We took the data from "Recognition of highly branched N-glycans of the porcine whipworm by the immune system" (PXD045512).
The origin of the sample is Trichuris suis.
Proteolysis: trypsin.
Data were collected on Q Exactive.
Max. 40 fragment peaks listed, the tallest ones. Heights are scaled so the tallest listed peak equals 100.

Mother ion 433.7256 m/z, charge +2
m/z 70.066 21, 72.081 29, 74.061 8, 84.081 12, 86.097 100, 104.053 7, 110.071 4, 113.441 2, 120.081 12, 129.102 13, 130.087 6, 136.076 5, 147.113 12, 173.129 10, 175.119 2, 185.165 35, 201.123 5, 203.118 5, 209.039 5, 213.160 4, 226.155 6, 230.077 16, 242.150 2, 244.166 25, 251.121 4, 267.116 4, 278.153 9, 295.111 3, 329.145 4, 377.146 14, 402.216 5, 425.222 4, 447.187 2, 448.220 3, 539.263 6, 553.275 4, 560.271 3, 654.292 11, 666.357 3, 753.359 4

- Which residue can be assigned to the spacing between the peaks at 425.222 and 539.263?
  Peak-to-peak difference 114.041; matches asparagine (N), residue mass 114.043.

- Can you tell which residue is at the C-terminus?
  Lysine, symbol K.

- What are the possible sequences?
  LVDNFMK
Probability correct: 99%

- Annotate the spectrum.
    72.081 immonium V
  84.081 immonium K-NH3
  86.097 immonium L/I
  104.053 immonium M
  120.081 immonium F
  129.102 y1-H2O
  130.087 y1-NH3
  147.113 y1
  185.165 a2
  213.160 b2
  230.077 internal DN
  278.153 y2
  329.145 internal VDN
  377.146 internal DNF
  425.222 y3
  539.263 y4
  654.292 y5
  753.359 y6

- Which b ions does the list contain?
  b2.

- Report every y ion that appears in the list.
  y1, y2, y3, y4, y5 and y6.

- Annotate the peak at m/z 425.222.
  m/z 425.222 is y3: the last 3 residues (FMK), charge 1+.

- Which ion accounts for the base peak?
  The ion immonium L/I accounts for m/z 86.097: the immonium ion of leucine or isoleucine.